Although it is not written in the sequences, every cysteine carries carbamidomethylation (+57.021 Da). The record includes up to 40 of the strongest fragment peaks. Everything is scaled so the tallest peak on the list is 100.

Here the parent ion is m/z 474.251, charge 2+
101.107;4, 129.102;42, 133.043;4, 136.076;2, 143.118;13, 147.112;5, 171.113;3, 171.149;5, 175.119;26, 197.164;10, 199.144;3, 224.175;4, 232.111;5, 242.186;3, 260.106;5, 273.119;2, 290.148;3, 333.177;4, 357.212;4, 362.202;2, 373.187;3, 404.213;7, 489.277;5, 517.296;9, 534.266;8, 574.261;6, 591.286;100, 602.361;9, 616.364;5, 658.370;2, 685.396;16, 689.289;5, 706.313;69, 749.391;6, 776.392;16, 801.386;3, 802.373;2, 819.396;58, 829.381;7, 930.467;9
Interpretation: KLDGPFDR
Chance of being right: 99%
Mods: none; Formula: C42H66N12O13; Calculated mass: 946.4872 Da; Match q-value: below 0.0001; Neutral mass: 946.487 Da; Order not fixed by the main ion series: P5-F6
What each peak is: 591.286 is y5 | 706.313 is y6 | 819.396 is y7 | 175.119 is y1 | 534.266 is y4 | 574.261 is y5-NH3 | 689.289 is y6-NH3 | 224.175 is b2-H2O | 357.212 is b3 | 101.107 is a1 | 242.186 is b2 | 290.148 is y2 | 801.386 is y7-H2O | 802.373 is y7-NH3 | 273.119 is y2-NH3

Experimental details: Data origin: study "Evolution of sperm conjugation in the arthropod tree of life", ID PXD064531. The protease here was trypsin. Instrument of acquisition: Orbitrap Fusion Lumos.